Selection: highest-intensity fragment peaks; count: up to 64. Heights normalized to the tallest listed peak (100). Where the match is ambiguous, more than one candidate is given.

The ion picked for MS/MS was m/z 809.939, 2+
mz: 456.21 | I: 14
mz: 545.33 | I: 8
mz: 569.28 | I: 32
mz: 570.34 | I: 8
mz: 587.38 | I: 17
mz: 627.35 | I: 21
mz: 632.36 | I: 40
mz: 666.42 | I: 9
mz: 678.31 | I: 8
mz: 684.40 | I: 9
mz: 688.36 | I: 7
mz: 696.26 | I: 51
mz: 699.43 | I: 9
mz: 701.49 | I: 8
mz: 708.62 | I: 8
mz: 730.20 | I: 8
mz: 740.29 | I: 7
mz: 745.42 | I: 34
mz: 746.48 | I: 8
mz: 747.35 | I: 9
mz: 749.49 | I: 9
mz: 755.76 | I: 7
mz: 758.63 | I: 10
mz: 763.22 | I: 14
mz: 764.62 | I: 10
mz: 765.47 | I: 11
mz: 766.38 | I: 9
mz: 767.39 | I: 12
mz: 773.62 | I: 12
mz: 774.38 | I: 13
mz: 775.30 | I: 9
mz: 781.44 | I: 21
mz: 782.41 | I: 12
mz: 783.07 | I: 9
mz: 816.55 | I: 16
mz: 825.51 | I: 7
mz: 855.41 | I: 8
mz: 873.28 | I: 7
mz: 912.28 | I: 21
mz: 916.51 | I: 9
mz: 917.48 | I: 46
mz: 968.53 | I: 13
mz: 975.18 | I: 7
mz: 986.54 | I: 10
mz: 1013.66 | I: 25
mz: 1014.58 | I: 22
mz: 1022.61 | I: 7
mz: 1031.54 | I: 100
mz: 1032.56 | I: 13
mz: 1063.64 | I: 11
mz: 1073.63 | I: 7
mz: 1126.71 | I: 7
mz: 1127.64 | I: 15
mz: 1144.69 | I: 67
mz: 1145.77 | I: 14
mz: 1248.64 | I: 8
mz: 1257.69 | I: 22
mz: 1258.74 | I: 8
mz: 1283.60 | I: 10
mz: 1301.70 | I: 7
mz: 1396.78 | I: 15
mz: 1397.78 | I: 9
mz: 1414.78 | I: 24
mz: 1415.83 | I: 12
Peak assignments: y(10) = 1031.54, y(11) = 1144.69, y(9) = 917.48, y(6) = 632.36, y(7) = 745.42, b(6)-H2O = 569.28, b(14) = 1414.78, y(12) = 1257.69, b(6) = 587.38, y(8) = 816.55, y(11)-NH3 = 1127.64, b(14)-H2O = 1396.78, y(11)+i = 1145.77, b(5)-H2O = 456.21, b(10)-H2O = 968.53, a(8) or y(15)^2 = 774.38, y(10)+i = 1032.56, y(14) = 1415.83, b(10) = 986.54, b(13)-H2O = 1283.60, b(7)-NH3 = 684.40, y(14)^2 = 708.62, y(5) = 545.33, y(7)+i = 746.48, b(9)-H2O = 855.41, b(7) = 701.49, y(12)+i = 1258.74, b(11) = 1073.63, y(11)-H2O = 1126.71, b(13) = 1301.70
Peptide: AMGTLLNTAISEVIGK isolated at M+1
Conf.: good, 90%
Next best: n/a
Theoretical neutral mass: 1616.8807 Da
Source protein: Centromere/kinetochore protein zw10 homolog (ZW10, O43264)
Neutral mass: 1617.863 Da (M+1 peak)

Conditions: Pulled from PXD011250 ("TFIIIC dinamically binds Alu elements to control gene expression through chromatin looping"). The sample was prepared from Homo sapiens. Sample details: extract: chromatin immunoprecipitation, on-bead tryptic digest. Proteins were subjected to digestion with trypsin. Spectra from LTQ Orbitrap Velos, fragmentation method CID. The fragment scans are low resolution (about ±0.5 m/z).